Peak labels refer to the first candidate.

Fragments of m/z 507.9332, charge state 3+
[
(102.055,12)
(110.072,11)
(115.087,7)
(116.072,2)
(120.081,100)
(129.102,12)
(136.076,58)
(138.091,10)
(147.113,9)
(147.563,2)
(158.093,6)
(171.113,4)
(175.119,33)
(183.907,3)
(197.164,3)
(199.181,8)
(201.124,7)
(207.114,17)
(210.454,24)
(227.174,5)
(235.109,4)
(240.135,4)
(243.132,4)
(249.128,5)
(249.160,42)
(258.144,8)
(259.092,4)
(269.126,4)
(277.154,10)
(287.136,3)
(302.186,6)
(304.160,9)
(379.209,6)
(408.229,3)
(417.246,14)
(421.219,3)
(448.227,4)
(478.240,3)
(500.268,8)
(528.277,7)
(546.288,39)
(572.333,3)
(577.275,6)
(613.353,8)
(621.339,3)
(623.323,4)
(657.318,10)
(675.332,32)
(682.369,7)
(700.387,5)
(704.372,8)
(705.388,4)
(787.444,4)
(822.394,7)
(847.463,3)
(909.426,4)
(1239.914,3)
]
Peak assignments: 102.055 (imm E), 120.081 (imm F), 158.093 (y1-NH3), 175.119 (y1), 199.181 (LL-CO internal), 201.124 (LS internal), 207.114 (SF-CO internal), 227.174 (LL internal), 235.109 (SF internal), 240.135 (b2-H2O), 243.132 (EL internal), 258.144 (b2), 259.092 (EE internal), 287.136 (y2-NH3), 304.160 (y2), 417.246 (y3), 500.268 (b4), 528.277 (y4-H2O), 546.288 (y4), 613.353 (b5), 657.318 (y5-H2O), 675.332 (y5), 682.369 (b6-H2O), 700.387 (b6), 822.394 (y6), 847.463 (b7), 909.426 (y7)
ID: KEELLSFEELER (confident)
Monoisotopic mass: 1520.7722 Da
Precursor error: +3.6 ppm
Cleavages seen: 9 of 11
Source protein: GTP 3',8-cyclase (moaA, P39757)
Residues: 49-60
Taxon: Bacillus subtilis
Observed mass: 1520.778 Da
Residues the ladder does not order: K1-E2, E3-L4

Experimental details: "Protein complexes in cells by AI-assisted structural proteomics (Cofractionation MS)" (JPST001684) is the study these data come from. The sample material stems from Bacillus subtilis subsp. subtilis str. 168. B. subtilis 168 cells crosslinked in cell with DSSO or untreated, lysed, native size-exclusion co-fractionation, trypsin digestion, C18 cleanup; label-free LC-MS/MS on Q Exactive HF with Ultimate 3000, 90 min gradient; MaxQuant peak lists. Sample conditions: strain: 168. The digest was prepared with trypsin.